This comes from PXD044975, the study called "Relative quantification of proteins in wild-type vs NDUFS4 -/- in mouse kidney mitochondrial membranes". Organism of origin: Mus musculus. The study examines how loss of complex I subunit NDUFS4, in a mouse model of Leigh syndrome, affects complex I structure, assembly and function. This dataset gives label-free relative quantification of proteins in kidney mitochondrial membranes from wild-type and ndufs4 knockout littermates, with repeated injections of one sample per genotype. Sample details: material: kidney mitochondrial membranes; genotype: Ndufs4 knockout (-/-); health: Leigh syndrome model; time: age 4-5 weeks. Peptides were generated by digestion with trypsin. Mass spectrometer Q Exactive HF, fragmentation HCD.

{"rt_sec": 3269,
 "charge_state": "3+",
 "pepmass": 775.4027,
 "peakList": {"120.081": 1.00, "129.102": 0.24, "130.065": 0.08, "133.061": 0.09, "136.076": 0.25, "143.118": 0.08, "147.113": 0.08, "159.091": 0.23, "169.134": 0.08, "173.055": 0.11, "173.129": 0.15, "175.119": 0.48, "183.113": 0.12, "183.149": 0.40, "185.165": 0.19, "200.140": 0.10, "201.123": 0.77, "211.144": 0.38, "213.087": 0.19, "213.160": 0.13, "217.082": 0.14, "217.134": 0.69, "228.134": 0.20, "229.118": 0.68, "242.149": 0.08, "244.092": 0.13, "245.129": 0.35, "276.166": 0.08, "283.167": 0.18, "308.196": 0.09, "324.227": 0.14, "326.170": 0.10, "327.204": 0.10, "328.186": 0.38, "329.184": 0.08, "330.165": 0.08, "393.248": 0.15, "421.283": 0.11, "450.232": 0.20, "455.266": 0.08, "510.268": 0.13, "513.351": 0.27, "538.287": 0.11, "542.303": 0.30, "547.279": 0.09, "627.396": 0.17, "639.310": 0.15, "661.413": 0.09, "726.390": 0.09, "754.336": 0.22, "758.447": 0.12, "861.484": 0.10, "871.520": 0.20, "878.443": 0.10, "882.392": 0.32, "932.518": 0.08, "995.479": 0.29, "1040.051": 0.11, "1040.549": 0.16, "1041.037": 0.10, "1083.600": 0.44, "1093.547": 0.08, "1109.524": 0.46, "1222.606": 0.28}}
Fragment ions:
y1 +R: 175.12
y4 +PIK: 513.35
y5 +N: 627.40
y7 +LM: 871.52
y9 +PD: 1083.60
y9 2+: 542.30
y18 2+: 1040.55
b2 +FP: 245.13
b4 +PL: 455.27
y3-NH3 2+: 200.14
a2: 217.13
int(PPL): 308.20
int(PLI): 324.23
int(PDL): 326.17
int(PPLI): 421.28
immonium F: 120.08
Suggested sequence: FPPLISIN[Deamidated]ENDPDLMNPIKR
Certainty: 0.40
Could also be: FPPLISINEN[Deamidated]DPDLMNPIKR, probability 0.25; FPPLISINENDPDLMNPIKR isolated at M+1, probability 0.05; another sequence or form, probability 0.30